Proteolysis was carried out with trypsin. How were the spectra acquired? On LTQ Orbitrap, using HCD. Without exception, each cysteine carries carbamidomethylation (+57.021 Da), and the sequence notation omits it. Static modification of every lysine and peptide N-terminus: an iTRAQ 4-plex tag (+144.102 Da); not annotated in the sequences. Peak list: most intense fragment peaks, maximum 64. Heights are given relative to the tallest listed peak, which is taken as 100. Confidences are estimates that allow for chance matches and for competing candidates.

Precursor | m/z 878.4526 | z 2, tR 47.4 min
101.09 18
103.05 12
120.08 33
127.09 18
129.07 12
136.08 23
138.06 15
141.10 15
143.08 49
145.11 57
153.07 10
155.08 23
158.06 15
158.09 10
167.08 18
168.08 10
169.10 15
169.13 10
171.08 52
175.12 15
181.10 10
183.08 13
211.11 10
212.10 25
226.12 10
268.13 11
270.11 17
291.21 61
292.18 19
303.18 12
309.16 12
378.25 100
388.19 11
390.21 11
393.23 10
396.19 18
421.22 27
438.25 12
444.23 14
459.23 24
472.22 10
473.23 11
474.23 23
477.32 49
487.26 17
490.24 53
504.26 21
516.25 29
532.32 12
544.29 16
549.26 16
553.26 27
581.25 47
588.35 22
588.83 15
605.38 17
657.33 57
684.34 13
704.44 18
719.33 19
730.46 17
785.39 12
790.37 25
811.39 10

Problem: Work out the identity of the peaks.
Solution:
| m/z | ion |
|---|---|
| 291.21 | y1 |
| 378.25 | y2 |
| 477.32 | y3 |
| 605.38 | y4 |
| 704.44 | y5 |
| 292.18 | b1 |
| 421.22 | b2 |
| 581.25 | b3 |
| 588.35 | y4-17 |
| 393.23 | a2 |
| 553.26 | a3 |
| 309.16 | internal-PPN |
| 472.22 | internal-PPNY |
| 120.08 | imm(F) |
| 136.08 | imm(Y) |
| 145.11 | cleaved tag |

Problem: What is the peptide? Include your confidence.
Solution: FECPPNYVQVSK (confidence 99%)

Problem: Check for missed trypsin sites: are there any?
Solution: None present.

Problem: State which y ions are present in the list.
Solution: y1, y2, y3, y4 and y5.

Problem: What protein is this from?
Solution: Fibulin-2 (FBLN2, P98095), residues 1054 to 1065.